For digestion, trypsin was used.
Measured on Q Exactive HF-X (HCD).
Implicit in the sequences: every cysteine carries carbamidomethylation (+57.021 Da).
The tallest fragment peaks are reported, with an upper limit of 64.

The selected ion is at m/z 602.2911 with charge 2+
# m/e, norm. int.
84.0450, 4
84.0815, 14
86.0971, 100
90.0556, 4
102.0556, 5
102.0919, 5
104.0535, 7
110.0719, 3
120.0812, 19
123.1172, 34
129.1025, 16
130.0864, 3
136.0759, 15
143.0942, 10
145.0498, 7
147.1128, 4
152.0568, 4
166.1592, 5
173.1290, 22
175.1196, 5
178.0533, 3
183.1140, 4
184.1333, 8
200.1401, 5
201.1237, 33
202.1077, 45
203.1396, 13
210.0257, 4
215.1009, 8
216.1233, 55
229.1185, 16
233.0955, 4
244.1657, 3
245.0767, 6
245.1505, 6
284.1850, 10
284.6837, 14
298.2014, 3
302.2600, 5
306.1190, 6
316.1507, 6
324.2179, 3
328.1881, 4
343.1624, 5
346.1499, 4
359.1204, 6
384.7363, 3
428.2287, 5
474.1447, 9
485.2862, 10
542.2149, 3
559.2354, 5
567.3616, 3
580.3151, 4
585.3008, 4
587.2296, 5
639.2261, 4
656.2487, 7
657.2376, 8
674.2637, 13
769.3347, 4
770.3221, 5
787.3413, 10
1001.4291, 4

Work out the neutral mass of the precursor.
The expression (m/z − 1.00728) × 2 evaluates to 1202.568 Da.

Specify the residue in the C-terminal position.
The residue is alanine (A).

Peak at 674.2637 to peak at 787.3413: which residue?
The observed gap, 113.0776, agrees with the residue mass of leucine or isoleucine (L/I), 113.0841.

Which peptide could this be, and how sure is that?
SLDENDLVDIA [high, 99%]

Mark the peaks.
90.0556 -> y1, 203.1396 -> y2, 201.1237 -> b2, 316.1507 -> b3, 559.2354 -> b5, 674.2637 -> b6, 787.3413 -> b7, 183.1140 -> b2-H2O, 542.2149 -> b5-NH3, 656.2487 -> b6-H2O, 657.2376 -> b6-NH3, 769.3347 -> b7-H2O, 770.3221 -> b7-NH3, 173.1290 -> a2, 328.1881 -> int. DLV, 343.1624 -> int. NDL, 359.1204 -> int. DEN, 474.1447 -> int. DEND, 84.0450 -> imm(E-H2O), 86.0971 -> imm(L/I), 102.0556 -> imm(E)